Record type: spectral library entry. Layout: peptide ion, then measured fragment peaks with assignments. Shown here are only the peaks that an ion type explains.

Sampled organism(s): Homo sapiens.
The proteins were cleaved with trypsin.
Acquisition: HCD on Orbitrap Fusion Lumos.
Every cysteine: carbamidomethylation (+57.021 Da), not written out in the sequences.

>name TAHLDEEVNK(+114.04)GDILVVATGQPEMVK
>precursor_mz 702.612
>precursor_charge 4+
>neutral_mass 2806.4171
mz	Rel. Int.	annotation
227.103	168	int. PE
310.149	142	b3
471.737	171	y9-H2O²⁺
538.260	151	b5
603.318	784	y5
626.293	175	b10²⁺
698.114	168	precursor-H2O⁴⁺
712.336	253	b12²⁺
714.355	194	y6-NH3
768.871	788	b13²⁺
788.401	695	y7
796.354	460	b7
816.414	202	b14-H2O²⁺
825.413	999	b14²⁺
874.946	926	b15²⁺
889.447	888	y8
895.418	470	b8
942.469	312	y9-H2O
960.482	694	y9
1009.458	229	b9
1041.532	169	y10-H2O
1059.544	409	y10
//
Reliability: firm

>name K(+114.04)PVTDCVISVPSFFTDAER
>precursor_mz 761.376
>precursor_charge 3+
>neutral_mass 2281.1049
mz	Rel. Int.	annotation
175.119	41	y1
260.106	29	int. CV
375.197	31	y3
457.726	53	b7²⁺
535.252	181	y9²⁺
557.780	30	b9²⁺
591.271	42	y5
738.345	90	y6
815.373	69	b6
885.406	143	y7
914.441	181	b7
972.439	125	y8
1027.504	55	b8
1052.475	43	y9-NH3
1069.493	999	y9
1096.540	86	b9-H2O
1168.567	49	y10
1213.615	101	b10
1255.600	135	y11
//
Reliability: firm